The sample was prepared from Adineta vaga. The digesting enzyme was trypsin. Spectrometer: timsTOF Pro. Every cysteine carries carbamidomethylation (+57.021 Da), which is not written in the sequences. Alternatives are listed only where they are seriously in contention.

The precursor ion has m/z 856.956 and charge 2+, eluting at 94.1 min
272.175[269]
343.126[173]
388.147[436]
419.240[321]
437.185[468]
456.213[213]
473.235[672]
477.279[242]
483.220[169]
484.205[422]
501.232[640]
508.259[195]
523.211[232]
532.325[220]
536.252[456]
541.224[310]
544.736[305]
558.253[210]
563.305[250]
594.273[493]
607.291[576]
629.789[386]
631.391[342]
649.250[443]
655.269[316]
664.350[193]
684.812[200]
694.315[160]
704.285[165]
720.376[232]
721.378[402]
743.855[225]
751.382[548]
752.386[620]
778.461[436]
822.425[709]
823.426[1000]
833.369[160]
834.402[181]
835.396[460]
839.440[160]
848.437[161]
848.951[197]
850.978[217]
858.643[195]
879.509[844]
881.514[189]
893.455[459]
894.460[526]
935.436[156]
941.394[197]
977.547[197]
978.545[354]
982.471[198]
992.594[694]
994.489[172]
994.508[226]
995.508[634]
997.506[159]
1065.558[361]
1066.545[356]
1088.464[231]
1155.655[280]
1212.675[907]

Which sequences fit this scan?
- TGDNIGYLTFVLFPR - confident

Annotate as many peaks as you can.
| m/z | ion |
|---|---|
| 272.175 | y2 |
| 388.147 | b4 |
| 419.240 | y3 |
| 473.235 | a5 |
| 483.220 | b5-H2O |
| 484.205 | b5-NH3 |
| 501.232 | b5 |
| 532.325 | y4 |
| 541.224 | b6-NH3 |
| 558.253 | b6 |
| 631.391 | y5 |
| 704.285 | b7-NH3 |
| 778.461 | y6 |
| 834.402 | b8 |
| 848.437 | prec-NH3²⁺ |
| 879.509 | y7 |
| 935.436 | b9 |
| 992.594 | y8 |
| 1155.655 | y9 |
| 1212.675 | y10 |
Probably mixed in: LCYVALDFEQEMATAASTSSLEK/3 at m/z 855.40, with b3 437.185, b4 536.252, y5 563.305, b5 607.291, y6 664.350, b6 720.376, y7 751.382, y8 822.425, y9 893.455, b8 982.471, y10 994.508